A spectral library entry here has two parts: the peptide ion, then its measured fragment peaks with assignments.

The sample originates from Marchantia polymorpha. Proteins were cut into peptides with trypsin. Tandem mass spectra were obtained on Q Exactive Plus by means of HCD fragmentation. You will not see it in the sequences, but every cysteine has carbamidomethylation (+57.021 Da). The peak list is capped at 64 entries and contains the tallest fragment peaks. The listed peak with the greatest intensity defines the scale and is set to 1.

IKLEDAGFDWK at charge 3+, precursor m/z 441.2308
101.07 : 0.061
102.06 : 0.125 (immonium E)
115.09 : 0.065
120.08 : 0.930 (immonium F)
129.10 : 1.000 (y1-H2O+)
130.06 : 0.060
130.09 : 0.162 (y1-NH3+)
136.08 : 0.065
147.11 : 0.356 (y1+)
157.13 : 0.075
159.09 : 0.470 (immonium W)
171.15 : 0.344
175.12 : 0.180
177.10 : 0.295 (internal GF-CO)
183.15 : 0.129
187.11 : 0.381
197.16 : 0.067
199.14 : 0.206
200.10 : 0.129
205.10 : 0.099 (internal GF)
215.10 : 0.065
215.14 : 0.084 (internal LE-CO)
242.19 : 0.166 (b2+)
243.13 : 0.081 (internal LE)
251.17 : 0.081
270.18 : 0.107
274.12 : 0.103
288.17 : 0.099
288.20 : 0.067
298.15 : 0.213 (y4++)
300.17 : 0.055 (b5++)
316.16 : 0.158 (y2-NH3+)
320.12 : 0.122 (internal GFD)
333.19 : 0.906 (y2+)
339.20 : 0.060
349.23 : 0.114
358.16 : 0.087 (internal LED)
370.24 : 0.095
401.28 : 0.106
448.22 : 0.410 (y3+)
468.24 : 0.063
474.23 : 0.144
478.21 : 0.063
486.26 : 0.114
529.34 : 0.598
538.23 : 0.145
557.29 : 0.092
583.32 : 0.124
595.29 : 0.222 (y4+)
599.34 : 0.180 (b5+)
604.80 : 0.089 (y10++)
642.43 : 0.092
652.30 : 0.507 (y5+)
684.39 : 0.060
697.45 : 0.065
723.34 : 0.097 (y6+)
727.39 : 0.066 (b7+)
739.48 : 0.405
838.36 : 0.101 (y7+)
853.52 : 0.075
865.41 : 0.081
876.40 : 0.060
967.40 : 0.081 (y8+)
981.58 : 0.074
Conf.: firm, 99%

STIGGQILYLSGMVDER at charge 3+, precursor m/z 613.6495
101.07 : 0.060 (immonium Q)
104.05 : 0.128 (immonium M)
116.07 : 0.137
120.08 : 0.068
136.08 : 0.901 (immonium Y)
143.08 : 0.079
147.11 : 0.038
159.09 : 0.048
161.09 : 0.152 (a2+)
171.08 : 0.049 (b2-H2O+)
173.13 : 0.050 (internal LS-CO)
175.12 : 0.205 (y1+)
186.09 : 0.036 (internal GQ)
189.09 : 0.203 (b2+)
201.12 : 0.055 (internal LS)
227.17 : 0.041 (internal IL)
228.13 : 0.036 (internal IGG)
243.11 : 0.146 (internal GGQ)
249.16 : 0.149 (internal LY-CO)
276.10 : 0.042 (internal SGM)
277.15 : 0.088 (internal LY)
284.16 : 0.137 (b3-H2O+)
299.17 : 0.034 (internal GQI)
304.16 : 0.688 (y2+)
311.17 : 0.048
328.20 : 0.045
356.19 : 0.178 (internal IGGQ)
385.72 : 0.040
419.19 : 0.190 (y3+)
424.25 : 0.073
438.18 : 0.068
441.28 : 0.055
469.28 : 0.122
508.25 : 0.052
509.24 : 0.041
518.26 : 0.255 (y4+)
526.26 : 0.088 (b6-H2O+)
544.27 : 0.089 (b6+)
559.34 : 0.111
582.36 : 0.041
621.33 : 0.079
622.32 : 0.052
632.34 : 0.068
639.34 : 0.116 (b7-H2O+)
649.29 : 0.149 (y5+)
657.35 : 0.171 (b7+)
658.41 : 0.060
706.32 : 0.599 (y6+)
734.42 : 0.070
735.41 : 0.047
745.43 : 0.055
752.43 : 0.101 (b8-H2O+)
753.42 : 0.039
770.44 : 0.115 (b8+)
775.34 : 0.040 (y7-H2O+)
793.35 : 1.000 (y7+)
897.48 : 0.034
906.43 : 0.365 (y8+)
915.49 : 0.071 (b9-H2O+)
933.50 : 0.057 (b9+)
1051.48 : 0.045 (y9-H2O+)
1069.50 : 0.332 (y9+)
1071.49 : 0.036
1182.58 : 0.086 (y10+)
Conf.: firm, 99%

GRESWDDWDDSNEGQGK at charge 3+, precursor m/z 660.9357
100.65 : 0.041
102.06 : 0.050 (immonium E)
110.07 : 0.055
118.77 : 0.045
129.10 : 0.236 (y1-H2O+)
130.06 : 0.343
130.09 : 0.078 (y1-NH3+)
131.08 : 0.055
132.08 : 0.062
136.08 : 0.210
147.11 : 0.146 (y1+)
155.08 : 0.047
159.08 : 0.102
159.09 : 1.000 (immonium W)
166.63 : 0.043
170.92 : 0.050
175.12 : 0.090
185.05 : 0.052 (internal DS-H2O)
186.12 : 0.115 (y2-H2O+)
187.09 : 0.061
197.10 : 0.075 (b2-NH3+)
202.08 : 0.052 (internal SN)
203.07 : 0.053 (internal DS)
204.13 : 0.193 (y2+)
231.06 : 0.080 (internal DD)
264.66 : 0.043
274.12 : 0.067 (internal SW)
284.10 : 0.050
285.09 : 0.081
294.65 : 0.077
302.11 : 0.123 (internal WD)
315.16 : 0.084 (y3-NH3+)
317.12 : 0.048
348.32 : 0.050
389.21 : 0.246 (y4+)
430.20 : 0.130 (b4+)
433.20 : 0.069
450.19 : 0.053
493.71 : 0.073
494.20 : 0.072
502.71 : 0.107
507.71 : 0.049 (b8-H2O++)
518.26 : 0.111 (y5+)
557.14 : 0.050
616.28 : 0.170 (b5+)
616.37 : 0.075
632.29 : 0.113 (y6+)
641.31 : 0.057
719.32 : 0.179 (y7+)
731.31 : 0.261 (b6+)
732.30 : 0.060
748.34 : 0.065
834.35 : 0.323 (y8+)
846.33 : 0.918 (b7+)
862.39 : 0.053
931.36 : 0.074 (y9-H2O+)
949.39 : 0.354 (y9+)
950.37 : 0.130
1018.36 : 0.076
1032.42 : 0.067 (b8+)
1087.46 : 0.054
1147.43 : 0.079 (b9+)
1910.33 : 0.059
Conf.: firm, 99%

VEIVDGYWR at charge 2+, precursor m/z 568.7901
100.93 : 0.020
100.94 : 0.045
102.06 : 0.072 (immonium E)
112.09 : 0.015 (immonium R-NH3)
120.08 : 0.118
129.10 : 0.120
130.06 : 0.028
130.09 : 0.025
131.08 : 0.015
136.08 : 0.077 (immonium Y)
141.10 : 0.029
143.12 : 0.017
147.11 : 0.054
156.10 : 0.018
157.13 : 0.061
158.09 : 0.017 (y1-NH3+)
159.09 : 0.031 (immonium W)
169.10 : 0.031
175.12 : 0.140 (y1+)
180.10 : 0.017
183.11 : 0.035
185.13 : 0.050
185.16 : 0.154 (internal IV-CO)
191.12 : 0.041
201.12 : 0.654 (a2+)
201.14 : 0.019
213.16 : 0.075 (internal IV)
215.14 : 0.062 (internal EI-CO)
219.11 : 0.034
229.12 : 1.000 (b2+)
229.14 : 0.016
229.14 : 0.018
240.13 : 0.039
243.13 : 0.028 (internal EI)
325.18 : 0.015
328.18 : 0.028 (internal IVD)
342.20 : 0.195 (b3+)
344.17 : 0.063 (y2-NH3+)
361.20 : 0.048 (y2+)
461.24 : 0.028
485.62 : 0.017
524.26 : 0.024 (y3+)
581.28 : 0.568 (y4+)
612.37 : 0.044
613.38 : 0.072
614.37 : 0.028
679.27 : 0.015 (y5-NH3+)
685.40 : 0.025
685.91 : 0.026
686.40 : 0.043
696.31 : 0.593 (y5+)
696.43 : 0.023
778.35 : 0.024 (y6-NH3+)
788.47 : 0.015
795.38 : 0.684 (y6+)
795.53 : 0.021
858.47 : 0.016
891.43 : 0.015 (y7-NH3+)
908.46 : 0.733 (y7+)
917.50 : 0.017
983.60 : 0.020
1019.48 : 0.030
1037.50 : 0.138 (y8+)
1068.96 : 0.015
Conf.: firm, 99%

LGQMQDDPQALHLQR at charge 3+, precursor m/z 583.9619
101.07 : 0.674 (immonium Q)
102.06 : 0.127
104.05 : 0.149 (immonium M)
110.07 : 0.127 (immonium H)
115.09 : 0.119
120.08 : 0.196
129.07 : 0.088
129.10 : 0.406
130.09 : 0.117
136.08 : 0.251
143.08 : 0.074
143.12 : 0.182 (a2+)
147.11 : 0.149
159.09 : 0.111
167.08 : 0.146
169.06 : 0.080
171.11 : 0.248 (b2+)
173.13 : 0.083
175.12 : 0.374 (y1+)
185.16 : 0.070
186.09 : 0.338 (internal GQ)
188.14 : 0.110
201.12 : 0.082
213.16 : 0.056
215.08 : 0.062
215.14 : 0.064
226.12 : 0.254 (internal PQ)
243.08 : 0.077
260.11 : 0.166 (internal QM)
271.18 : 0.087 (a3+)
277.16 : 0.135 (y4++)
297.15 : 0.063 (internal PQA)
299.17 : 0.468 (b3+)
303.18 : 0.165 (y2+)
342.09 : 0.058
359.12 : 0.083 (internal QDD)
369.22 : 0.056 (y6++)
416.26 : 0.276 (y3+)
424.74 : 0.090 (y7-NH3++)
464.26 : 0.102
481.78 : 1.000 (y8++)
490.16 : 0.107 (internal MQDD)
521.25 : 0.104
536.05 : 0.069
536.29 : 0.063 (y4-NH3+)
539.29 : 0.151 (y9++)
539.80 : 0.084
553.32 : 0.517 (y4+)
596.80 : 0.213 (y10++)
600.20 : 0.077
651.83 : 0.229 (y11-H2O++)
652.32 : 0.384 (y11-NH3++)
660.84 : 0.146 (y11++)
666.40 : 0.264 (y5+)
708.84 : 0.067
726.35 : 0.255 (y12++)
726.85 : 0.155
737.44 : 0.381 (y6+)
810.38 : 0.056 (y14-NH3++)
818.89 : 0.102 (y14++)
865.49 : 0.100 (y7+)
962.55 : 0.618 (y8+)
1077.57 : 0.086 (y9+)
1192.59 : 0.156
Conf.: firm, 99%

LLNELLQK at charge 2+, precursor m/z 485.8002
101.07 : 0.027 (immonium Q)
110.07 : 0.044
119.08 : 0.037
120.08 : 0.064
129.10 : 0.072 (y1-H2O+)
130.09 : 0.048 (y1-NH3+)
136.08 : 0.024
147.11 : 0.100 (y1+)
173.13 : 0.020
175.12 : 0.021
199.18 : 1.000 (a2+)
216.10 : 0.024 (internal NE-CO)
226.08 : 0.016 (internal NE-H2O)
227.17 : 0.253 (b2+)
228.13 : 0.036 (internal LN)
230.11 : 0.020
239.15 : 0.022
240.13 : 0.041
242.15 : 0.046 (internal LQ)
243.13 : 0.015 (internal EL)
244.09 : 0.123 (internal NE)
257.16 : 0.084 (y2-H2O+)
258.14 : 0.130 (y2-NH3+)
260.20 : 0.017
275.17 : 0.175 (y2+)
285.13 : 0.017
329.18 : 0.034
338.18 : 0.030
340.15 : 0.020
341.22 : 0.024 (b3+)
349.22 : 0.015
353.22 : 0.023
355.23 : 0.022 (internal LLQ)
357.18 : 0.266 (internal LNE)
388.25 : 0.180 (y3+)
418.24 : 0.049
425.24 : 0.019
429.26 : 0.016 (y7++)
442.26 : 0.016 (a4+)
453.23 : 0.045 (b4-NH3+)
470.26 : 0.136 (b4+)
494.30 : 0.018
501.34 : 0.146 (y4+)
514.27 : 0.015
533.27 : 0.046
538.32 : 0.014
555.35 : 0.018 (a5+)
566.31 : 0.014 (b5-NH3+)
583.34 : 0.021 (b5+)
593.36 : 0.021
598.32 : 0.031
612.37 : 0.022 (y5-H2O+)
630.38 : 0.110 (y5+)
646.35 : 0.022
697.44 : 0.017
726.41 : 0.022 (y6-H2O+)
727.40 : 0.109 (y6-NH3+)
743.40 : 0.098
744.42 : 0.984 (y6+)
755.39 : 0.033
840.48 : 0.034 (y7-NH3+)
857.51 : 0.291 (y7+)
868.47 : 0.017
890.47 : 0.030
Conf.: firm, 99%